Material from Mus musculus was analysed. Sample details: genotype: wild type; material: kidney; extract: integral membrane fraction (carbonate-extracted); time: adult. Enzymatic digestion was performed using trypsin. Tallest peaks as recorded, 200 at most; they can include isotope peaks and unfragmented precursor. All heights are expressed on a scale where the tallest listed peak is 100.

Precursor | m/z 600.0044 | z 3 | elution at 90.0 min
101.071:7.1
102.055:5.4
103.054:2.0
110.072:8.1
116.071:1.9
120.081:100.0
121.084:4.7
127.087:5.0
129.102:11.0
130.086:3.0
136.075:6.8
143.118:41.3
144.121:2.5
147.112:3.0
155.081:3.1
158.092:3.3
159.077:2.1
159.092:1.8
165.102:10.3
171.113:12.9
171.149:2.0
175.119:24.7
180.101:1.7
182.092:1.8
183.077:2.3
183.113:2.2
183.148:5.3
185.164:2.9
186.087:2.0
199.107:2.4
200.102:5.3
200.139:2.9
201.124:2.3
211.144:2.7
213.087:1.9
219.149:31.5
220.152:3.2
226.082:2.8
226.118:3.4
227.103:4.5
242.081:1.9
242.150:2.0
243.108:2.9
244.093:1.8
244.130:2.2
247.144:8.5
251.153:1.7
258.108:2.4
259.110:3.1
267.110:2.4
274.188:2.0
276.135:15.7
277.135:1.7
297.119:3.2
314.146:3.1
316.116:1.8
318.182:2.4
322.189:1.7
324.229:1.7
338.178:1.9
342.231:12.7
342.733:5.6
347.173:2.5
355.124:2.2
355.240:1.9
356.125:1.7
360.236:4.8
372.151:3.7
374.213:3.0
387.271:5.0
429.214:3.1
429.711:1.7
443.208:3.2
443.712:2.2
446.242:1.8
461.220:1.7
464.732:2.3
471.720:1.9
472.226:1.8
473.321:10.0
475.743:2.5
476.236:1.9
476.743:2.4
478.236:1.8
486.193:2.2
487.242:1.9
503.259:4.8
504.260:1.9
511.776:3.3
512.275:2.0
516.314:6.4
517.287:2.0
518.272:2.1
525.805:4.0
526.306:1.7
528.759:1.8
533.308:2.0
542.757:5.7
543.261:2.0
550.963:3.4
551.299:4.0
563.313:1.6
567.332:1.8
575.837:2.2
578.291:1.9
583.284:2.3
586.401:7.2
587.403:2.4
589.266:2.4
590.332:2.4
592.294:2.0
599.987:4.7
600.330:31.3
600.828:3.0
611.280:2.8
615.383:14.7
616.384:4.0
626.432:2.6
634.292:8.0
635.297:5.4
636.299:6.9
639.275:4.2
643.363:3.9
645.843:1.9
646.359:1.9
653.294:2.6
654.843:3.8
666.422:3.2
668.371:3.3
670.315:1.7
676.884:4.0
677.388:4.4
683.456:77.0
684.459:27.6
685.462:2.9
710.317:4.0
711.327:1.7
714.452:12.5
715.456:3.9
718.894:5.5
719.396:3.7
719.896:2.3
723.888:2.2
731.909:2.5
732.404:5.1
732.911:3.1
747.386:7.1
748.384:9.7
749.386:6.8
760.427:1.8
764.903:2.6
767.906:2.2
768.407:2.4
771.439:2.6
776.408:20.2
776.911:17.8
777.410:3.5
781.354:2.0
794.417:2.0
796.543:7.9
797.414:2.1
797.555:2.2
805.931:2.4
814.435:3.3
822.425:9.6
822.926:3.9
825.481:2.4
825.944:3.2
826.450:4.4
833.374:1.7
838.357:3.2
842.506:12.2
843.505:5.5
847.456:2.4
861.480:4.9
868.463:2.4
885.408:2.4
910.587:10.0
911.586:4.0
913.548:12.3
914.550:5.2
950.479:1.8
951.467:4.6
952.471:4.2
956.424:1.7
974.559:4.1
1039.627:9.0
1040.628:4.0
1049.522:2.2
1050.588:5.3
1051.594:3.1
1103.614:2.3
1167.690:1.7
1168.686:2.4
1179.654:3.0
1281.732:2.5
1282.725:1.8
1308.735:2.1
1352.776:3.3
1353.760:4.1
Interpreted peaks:
175.119  y1 +R
360.236  y2 +K[Carbamidomethyl]
473.321  y3 +L
586.401  y4 +I
683.456  y5 +P
342.231  y5^2
796.543  y6 +L
910.587  y7 +N
1039.627  y8 +E
1167.690  y9 +Q
1281.732  y10 +N
1352.776  y11 +A
676.884  y11^2
171.113  b2 +AV
318.182  b3 +F
446.242  b4 +Q
158.092  y1-17
666.422  y5-17
575.837  y9-17^2
668.371  y11-17^2
731.909  y12-18^2
732.404  y12-17^2
805.931  y13-17^2
429.214  b4-17
143.118  a2
183.148  LP-28 internal
186.087  AN internal
200.102  QA internal
211.144  LP internal
219.149  VF-28 internal
226.082  EN-18 internal
243.108  NQ internal
244.093  EN internal
247.144  VF internal
258.108  QE internal
276.135  FQ internal
314.146  QAN internal
324.229  LPI internal
347.173  FQA internal
372.151  NQE internal
486.193  NQEN internal
101.071  immonium Q
102.055  immonium E
120.081  immonium F
121.084  immonium F iso1
144.121  a2 iso1
220.152  VF-28 internal iso1
277.135  FQ internal iso1
342.733  y5^2 iso1
587.403  y4 iso1
677.388  y11^2 iso1
684.459  y5 iso1
685.462  y5 iso2
732.911  y12-17^2 iso1
911.586  y7 iso1
1040.628  y8 iso1
1168.686  y9 iso1
1282.725  y10 iso1
Possible identities:
1. AVFQANQENLPILK[Carbamidomethyl]R | high
Modifications: carbamidomethylation on K14; Molecular formula: C80H132N24O23; Monoisotopic mass: 1796.9897 Da; Error: +0.9 ppm; Cleavages seen: 13 of 14; Source protein: Sodium/potassium-transporting ATPase subunit alpha-1 (Atp1a1, Q8VDN2); Location: 431-445; Protein's organism: Mus musculus; Neutral mass: 1796.991 Da